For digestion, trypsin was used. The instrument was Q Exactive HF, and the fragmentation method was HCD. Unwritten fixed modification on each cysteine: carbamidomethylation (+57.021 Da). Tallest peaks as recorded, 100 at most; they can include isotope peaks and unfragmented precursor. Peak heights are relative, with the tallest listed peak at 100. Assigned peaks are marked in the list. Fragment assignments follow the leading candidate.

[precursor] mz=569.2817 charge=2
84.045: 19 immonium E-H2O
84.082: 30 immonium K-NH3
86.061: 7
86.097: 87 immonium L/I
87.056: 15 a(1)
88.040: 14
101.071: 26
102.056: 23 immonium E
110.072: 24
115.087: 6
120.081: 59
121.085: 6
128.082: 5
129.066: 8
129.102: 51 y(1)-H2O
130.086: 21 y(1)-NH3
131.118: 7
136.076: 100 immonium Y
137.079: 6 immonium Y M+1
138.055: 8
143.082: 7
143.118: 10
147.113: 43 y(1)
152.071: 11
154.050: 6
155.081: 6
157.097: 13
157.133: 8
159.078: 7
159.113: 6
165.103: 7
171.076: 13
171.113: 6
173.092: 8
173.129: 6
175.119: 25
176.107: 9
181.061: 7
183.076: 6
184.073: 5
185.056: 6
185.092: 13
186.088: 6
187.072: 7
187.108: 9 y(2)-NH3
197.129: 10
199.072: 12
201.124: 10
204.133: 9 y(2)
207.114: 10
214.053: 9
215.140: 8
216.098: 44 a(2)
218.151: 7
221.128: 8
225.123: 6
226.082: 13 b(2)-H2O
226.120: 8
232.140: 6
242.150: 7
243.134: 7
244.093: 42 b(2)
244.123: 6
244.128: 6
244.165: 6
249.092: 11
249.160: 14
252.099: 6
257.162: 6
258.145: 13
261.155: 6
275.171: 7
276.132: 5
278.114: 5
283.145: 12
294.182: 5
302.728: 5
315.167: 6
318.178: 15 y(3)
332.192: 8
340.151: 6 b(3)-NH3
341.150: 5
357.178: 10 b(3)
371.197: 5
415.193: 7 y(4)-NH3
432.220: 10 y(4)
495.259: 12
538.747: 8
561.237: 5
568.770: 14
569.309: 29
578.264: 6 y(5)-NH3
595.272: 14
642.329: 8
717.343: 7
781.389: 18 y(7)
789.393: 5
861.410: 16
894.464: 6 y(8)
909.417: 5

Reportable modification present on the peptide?
No, nothing to report.

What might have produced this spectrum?
- NEISVYNNGK [99%]

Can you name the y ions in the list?
y1, y2, y3, y4, y7 and y8.

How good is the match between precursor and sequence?
From the calculated m/z, 569.2804, an error of +2.3 ppm follows.

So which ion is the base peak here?
m/z 136.076 represents immonium Y, namely the immonium ion of tyrosine.